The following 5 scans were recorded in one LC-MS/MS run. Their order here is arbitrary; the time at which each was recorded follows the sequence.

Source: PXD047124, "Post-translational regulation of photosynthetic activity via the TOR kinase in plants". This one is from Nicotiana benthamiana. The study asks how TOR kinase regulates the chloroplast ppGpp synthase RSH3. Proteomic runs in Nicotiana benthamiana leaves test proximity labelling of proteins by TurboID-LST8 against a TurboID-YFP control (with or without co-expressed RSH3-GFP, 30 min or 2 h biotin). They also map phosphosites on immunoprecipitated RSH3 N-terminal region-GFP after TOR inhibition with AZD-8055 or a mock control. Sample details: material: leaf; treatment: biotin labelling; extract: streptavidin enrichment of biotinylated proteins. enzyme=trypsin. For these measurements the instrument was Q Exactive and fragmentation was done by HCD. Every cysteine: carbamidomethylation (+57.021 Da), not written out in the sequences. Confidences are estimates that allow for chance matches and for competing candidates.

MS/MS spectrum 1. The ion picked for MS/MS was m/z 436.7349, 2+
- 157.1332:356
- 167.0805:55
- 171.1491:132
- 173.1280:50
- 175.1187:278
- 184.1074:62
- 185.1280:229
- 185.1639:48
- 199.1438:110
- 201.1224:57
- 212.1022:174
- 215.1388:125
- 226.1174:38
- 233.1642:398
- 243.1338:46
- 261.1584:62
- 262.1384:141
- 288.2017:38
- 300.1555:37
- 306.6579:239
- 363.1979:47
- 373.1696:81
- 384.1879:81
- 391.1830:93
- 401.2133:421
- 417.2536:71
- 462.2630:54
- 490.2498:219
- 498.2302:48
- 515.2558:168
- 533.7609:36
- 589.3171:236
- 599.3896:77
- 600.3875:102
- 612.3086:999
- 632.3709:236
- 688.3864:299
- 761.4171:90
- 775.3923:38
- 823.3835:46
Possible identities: {"FLPNPER": "confident, 99%"}
Annotation:
m/z 175.1187: y1
m/z 401.2133: y3
m/z 515.2558: y4
m/z 612.3086: y5
m/z 306.6579: y5^2
m/z 363.1979: y6^2
m/z 261.1584: b2
m/z 384.1879: y3-NH3
m/z 498.2302: y4-NH3
m/z 233.1642: a2
m/z 184.1074: int(PN-CO)
m/z 212.1022: int(PN)
Probable co-eluting peptide: ALVVVEDK (2+), giving b2 185.1280, y2 262.1384, y3 391.1830, y4 490.2498, y5 589.3171, y6 688.3864
RT: 15.6 min

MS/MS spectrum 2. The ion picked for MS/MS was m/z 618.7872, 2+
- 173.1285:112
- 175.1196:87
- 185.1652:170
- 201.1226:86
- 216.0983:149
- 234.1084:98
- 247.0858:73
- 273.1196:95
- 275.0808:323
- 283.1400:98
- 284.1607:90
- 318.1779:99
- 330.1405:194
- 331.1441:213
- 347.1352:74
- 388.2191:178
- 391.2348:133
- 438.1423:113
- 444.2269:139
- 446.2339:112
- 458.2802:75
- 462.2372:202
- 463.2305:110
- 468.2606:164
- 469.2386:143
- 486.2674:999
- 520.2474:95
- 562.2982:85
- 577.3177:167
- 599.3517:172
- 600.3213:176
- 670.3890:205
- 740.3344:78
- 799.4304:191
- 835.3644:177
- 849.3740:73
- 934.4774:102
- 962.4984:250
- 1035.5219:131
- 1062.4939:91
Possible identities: {"NCYEALPANGK": "confident, 99%"}
Annotation:
m/z 318.1779: y3
m/z 486.2674: y5
m/z 599.3517: y6
m/z 670.3890: y7
m/z 799.4304: y8
m/z 962.4984: y9
m/z 275.0808: b2
m/z 438.1423: b3
m/z 469.2386: y5-NH3
m/z 247.0858: a2
m/z 283.1400: int(PAN)
RT: 14.6 min

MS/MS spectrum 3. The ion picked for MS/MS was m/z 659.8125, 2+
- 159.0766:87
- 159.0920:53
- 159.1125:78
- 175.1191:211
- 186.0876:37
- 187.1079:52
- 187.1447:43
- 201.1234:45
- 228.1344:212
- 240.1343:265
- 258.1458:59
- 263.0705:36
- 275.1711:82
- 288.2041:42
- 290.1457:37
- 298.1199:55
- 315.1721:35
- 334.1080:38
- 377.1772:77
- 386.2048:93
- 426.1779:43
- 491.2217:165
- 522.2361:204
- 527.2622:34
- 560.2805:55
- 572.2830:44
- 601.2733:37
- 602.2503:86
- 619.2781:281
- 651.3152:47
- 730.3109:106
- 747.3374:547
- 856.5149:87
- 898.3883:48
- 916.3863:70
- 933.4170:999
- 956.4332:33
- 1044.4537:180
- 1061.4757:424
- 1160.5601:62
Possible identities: {"ASVQWQQNSDR": "confident, 99%"}
Annotation:
m/z 175.1191: y1
m/z 290.1457: y2
m/z 377.1772: y3
m/z 491.2217: y4
m/z 619.2781: y5
m/z 747.3374: y6
m/z 933.4170: y7
m/z 1061.4757: y8
m/z 159.0766: b2
m/z 258.1458: b3
m/z 386.2048: b4
m/z 572.2830: b5
m/z 601.2733: y5-H2O
m/z 602.2503: y5-NH3
m/z 730.3109: y6-NH3
m/z 916.3863: y7-NH3
m/z 1044.4537: y8-NH3
m/z 522.2361: y8-H2O^2
m/z 240.1343: b3-H2O
m/z 159.1125: int(SV-CO)
m/z 187.1079: int(SV)
m/z 228.1344: int(VQ)
m/z 159.0920: imm(W)
RT: 13.7 min

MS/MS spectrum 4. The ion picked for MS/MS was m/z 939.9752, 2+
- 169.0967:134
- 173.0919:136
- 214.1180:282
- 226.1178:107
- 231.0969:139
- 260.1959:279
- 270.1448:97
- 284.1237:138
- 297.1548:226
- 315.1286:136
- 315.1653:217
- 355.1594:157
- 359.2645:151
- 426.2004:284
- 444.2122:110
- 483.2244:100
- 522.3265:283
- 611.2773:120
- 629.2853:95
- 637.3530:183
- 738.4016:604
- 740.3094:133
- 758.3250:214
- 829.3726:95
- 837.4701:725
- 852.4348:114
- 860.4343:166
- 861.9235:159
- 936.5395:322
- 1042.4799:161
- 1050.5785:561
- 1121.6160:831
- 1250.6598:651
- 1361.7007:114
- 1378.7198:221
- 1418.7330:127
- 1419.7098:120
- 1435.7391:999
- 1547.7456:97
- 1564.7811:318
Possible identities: {"AAATEGQEANVVTDYVLK": "confident, 99%"}
Annotation:
m/z 260.1959: y2
m/z 359.2645: y3
m/z 522.3265: y4
m/z 637.3530: y5
m/z 738.4016: y6
m/z 837.4701: y7
m/z 936.5395: y8
m/z 1050.5785: y9
m/z 1121.6160: y10
m/z 1250.6598: y11
m/z 1378.7198: y12
m/z 1435.7391: y13
m/z 1564.7811: y14
m/z 214.1180: b3
m/z 315.1653: b4
m/z 444.2122: b5
m/z 629.2853: b7
m/z 758.3250: b8
m/z 829.3726: b9
m/z 1042.4799: b11
m/z 1361.7007: y12-NH3
m/z 1547.7456: y14-NH3
m/z 297.1548: b4-H2O
m/z 426.2004: b5-H2O
m/z 611.2773: b7-H2O
m/z 173.0919: int(AT)
m/z 231.0969: int(TE)
m/z 315.1286: int(EGQ)
RT: 31.8 min

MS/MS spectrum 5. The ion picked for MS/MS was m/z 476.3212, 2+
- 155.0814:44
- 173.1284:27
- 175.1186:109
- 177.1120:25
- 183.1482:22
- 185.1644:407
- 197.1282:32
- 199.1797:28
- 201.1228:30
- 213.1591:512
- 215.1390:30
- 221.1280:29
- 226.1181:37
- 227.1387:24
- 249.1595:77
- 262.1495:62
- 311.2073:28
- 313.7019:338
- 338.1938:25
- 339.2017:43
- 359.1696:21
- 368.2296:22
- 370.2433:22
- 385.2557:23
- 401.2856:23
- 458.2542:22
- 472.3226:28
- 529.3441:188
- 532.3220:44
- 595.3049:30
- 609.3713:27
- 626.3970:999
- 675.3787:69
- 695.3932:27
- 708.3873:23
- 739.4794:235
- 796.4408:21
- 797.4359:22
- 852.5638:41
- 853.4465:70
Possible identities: {"VLLPGAIIR": "confident, 99%"}
Annotation:
m/z 175.1186: y1
m/z 401.2856: y3
m/z 472.3226: y4
m/z 529.3441: y5
m/z 626.3970: y6
m/z 313.7019: y6^2
m/z 739.4794: y7
m/z 370.2433: y7^2
m/z 852.5638: y8
m/z 213.1591: b2
m/z 609.3713: y6-NH3
m/z 185.1644: a2
m/z 155.0814: int(PG)
m/z 226.1181: int(PGA)
m/z 339.2017: int(LPGA)
RT: 30.2 min